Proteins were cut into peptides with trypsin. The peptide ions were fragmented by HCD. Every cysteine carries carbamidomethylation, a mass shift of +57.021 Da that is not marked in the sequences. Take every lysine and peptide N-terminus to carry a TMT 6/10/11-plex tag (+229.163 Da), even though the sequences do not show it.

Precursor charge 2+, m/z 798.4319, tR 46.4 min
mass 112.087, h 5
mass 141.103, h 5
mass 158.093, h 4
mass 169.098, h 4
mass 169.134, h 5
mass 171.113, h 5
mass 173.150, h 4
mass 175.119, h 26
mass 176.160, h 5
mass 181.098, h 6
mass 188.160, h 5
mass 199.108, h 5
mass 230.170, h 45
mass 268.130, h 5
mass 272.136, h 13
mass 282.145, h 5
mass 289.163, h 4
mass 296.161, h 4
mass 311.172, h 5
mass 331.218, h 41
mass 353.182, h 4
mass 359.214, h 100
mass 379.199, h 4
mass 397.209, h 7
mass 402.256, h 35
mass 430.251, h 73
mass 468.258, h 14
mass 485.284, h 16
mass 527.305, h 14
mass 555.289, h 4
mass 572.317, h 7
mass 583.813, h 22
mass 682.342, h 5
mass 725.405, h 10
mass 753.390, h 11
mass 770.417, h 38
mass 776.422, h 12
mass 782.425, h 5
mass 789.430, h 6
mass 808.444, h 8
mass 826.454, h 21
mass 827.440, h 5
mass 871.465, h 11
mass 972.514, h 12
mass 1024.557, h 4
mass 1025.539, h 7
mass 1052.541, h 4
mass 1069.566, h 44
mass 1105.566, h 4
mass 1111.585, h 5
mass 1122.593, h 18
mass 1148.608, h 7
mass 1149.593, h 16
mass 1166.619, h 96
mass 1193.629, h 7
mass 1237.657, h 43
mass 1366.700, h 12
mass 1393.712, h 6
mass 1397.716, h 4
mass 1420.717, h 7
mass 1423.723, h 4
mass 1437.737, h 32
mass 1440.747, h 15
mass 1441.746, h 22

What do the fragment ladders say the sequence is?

With m/z 798.4319 and charge 2+, the precursor has a neutral mass of 1594.849 Da.

We read the y series from the C-terminus, starting from water plus a proton (19.018):
y1 175.119: +156.101 = R
y2 289.163: +114.044 = N
y4 485.284: +196.121 = a gap (could be P + V, in either order)
y5 572.317: +87.033 = S
y7 770.417: +198.100 = a gap (could be P + T, in either order)
y8 871.465: +101.048 = T
y9 972.514: +101.049 = T
y10 1069.566: +97.052 = P
y11 1166.619: +97.053 = P
y12 1237.657: +71.038 = A
Last y ion to MH+: 358.20 = E with the terminal +229.16

b series, read from the N-terminus, starting from a proton (1.007):
b1 359.214: +358.207 = E with the terminal +229.16
b2 430.251: +71.037 = A
b3 527.305: +97.054 = P
b5 725.405: +198.100 = a gap (could be P + T, in either order)
b6 826.454: +101.049 = T
b8 1024.557: +198.103 = a gap (could be P + T, in either order)
b9 1111.585: +87.028 = S

These steps get as far as EAPPTT[198.103 Da]S[196.121 Da]NR, leaving the gaps open.

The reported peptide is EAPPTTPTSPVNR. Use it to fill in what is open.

198.103 = PT (calculated 198.100)
196.121 = PV (calculated 196.121)
The whole peptide comes to 1594.852 Da, against 1594.849 measured.

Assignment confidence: confident
Peaks accounted for:
mz,ion
175.119,y1+
289.163,y2+
485.284,y4+
572.317,y5+
770.417,y7+
871.465,y8+
972.514,y9+
1069.566,y10+
1166.619,y11+
583.813,y11++
1237.657,y12+
359.214,b1+
430.251,b2+
527.305,b3+
725.405,b5+
826.454,b6+
1024.557,b8+
1111.585,b9+
158.093,y1-NH3+
272.136,y2-NH3+
468.258,y4-NH3+
555.289,y5-NH3+
753.390,y7-NH3+
1052.541,y10-NH3+
1148.608,y11-H2O+
1149.593,y11-NH3+
808.444,b6-H2O+
331.218,a1+
402.256,a2+
789.430,precursor-H2O++
141.103,internal AP-CO
169.098,internal AP
171.113,internal PT-CO
181.098,internal PT-H2O
199.108,internal PT
296.161,internal PPT
311.172,internal PVN
397.209,internal PPTT
112.087,R-NH3 immonium
230.170,tag ion